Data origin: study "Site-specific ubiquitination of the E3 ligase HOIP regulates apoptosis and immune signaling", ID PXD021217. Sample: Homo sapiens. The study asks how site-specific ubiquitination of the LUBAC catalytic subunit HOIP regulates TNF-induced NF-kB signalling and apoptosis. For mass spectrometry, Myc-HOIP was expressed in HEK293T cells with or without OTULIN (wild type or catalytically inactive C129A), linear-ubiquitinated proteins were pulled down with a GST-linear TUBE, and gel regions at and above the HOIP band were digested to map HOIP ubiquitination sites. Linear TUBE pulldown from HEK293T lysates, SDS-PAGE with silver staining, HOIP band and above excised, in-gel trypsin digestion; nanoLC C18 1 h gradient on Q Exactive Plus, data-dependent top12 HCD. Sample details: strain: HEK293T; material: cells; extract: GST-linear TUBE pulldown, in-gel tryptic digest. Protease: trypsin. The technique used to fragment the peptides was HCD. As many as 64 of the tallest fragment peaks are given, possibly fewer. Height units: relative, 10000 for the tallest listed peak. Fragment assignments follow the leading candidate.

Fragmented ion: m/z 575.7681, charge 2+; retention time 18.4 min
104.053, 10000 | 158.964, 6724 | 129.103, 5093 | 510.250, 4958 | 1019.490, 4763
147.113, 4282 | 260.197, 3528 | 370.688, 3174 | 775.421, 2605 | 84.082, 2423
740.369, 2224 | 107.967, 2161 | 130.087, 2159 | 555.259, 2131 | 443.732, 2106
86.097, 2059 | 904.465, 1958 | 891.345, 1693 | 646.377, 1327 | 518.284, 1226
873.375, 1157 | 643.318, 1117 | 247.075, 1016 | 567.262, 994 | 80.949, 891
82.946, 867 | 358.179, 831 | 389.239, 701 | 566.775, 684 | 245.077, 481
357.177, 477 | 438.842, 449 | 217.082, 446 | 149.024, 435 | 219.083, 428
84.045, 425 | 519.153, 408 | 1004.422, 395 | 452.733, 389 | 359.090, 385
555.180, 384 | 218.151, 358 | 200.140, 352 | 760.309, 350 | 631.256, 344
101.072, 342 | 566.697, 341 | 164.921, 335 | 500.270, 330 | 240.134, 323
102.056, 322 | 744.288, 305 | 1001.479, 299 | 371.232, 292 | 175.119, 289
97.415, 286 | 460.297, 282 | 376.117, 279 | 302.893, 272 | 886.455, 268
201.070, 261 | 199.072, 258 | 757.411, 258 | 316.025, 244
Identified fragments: 147.113 (y1 +K), 260.197 (y2 +L), 389.239 (y3 +E), 518.284 (y4 +E), 646.377 (y5 +K), 775.421 (y6 +E), 904.465 (y7 +E), 452.733 (y7 2+), 1019.490 (y8 +N(deam)), 510.250 (y8 2+), 247.075 (b2 +MN(deam)), 376.117 (b3 +E), 891.345 (b7), 1004.422 (b8 +L), 129.103 (y1-H2O), 130.087 (y1-NH3), 371.232 (y3-H2O), 500.270 (y4-H2O), 757.411 (y6-H2O), 886.455 (y7-H2O), 443.732 (y7-H2O 2+), 1001.479 (y8-H2O), 359.090 (b3-NH3), 744.288 (b6-H2O), 219.083 (a2), 567.262 (precursor-NH3 2+), 217.082 (internal-N(deam)E-CO), 245.077 (internal-N(deam)E), 84.045 (Imm-E-H2O), 84.082 (Imm-K-NH3), 86.097 (Imm-L/I), 102.056 (Imm-E), 104.053 (Imm-M)
Possible identities:
- MN(deam)EEKEELK [0.99]
Mods: deamidation on N2; Chemical formula: C47H79N11O20S; Theoretical neutral mass: 1149.5224 Da; Mass error: -0.6 ppm; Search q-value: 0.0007; Organism: Homo sapiens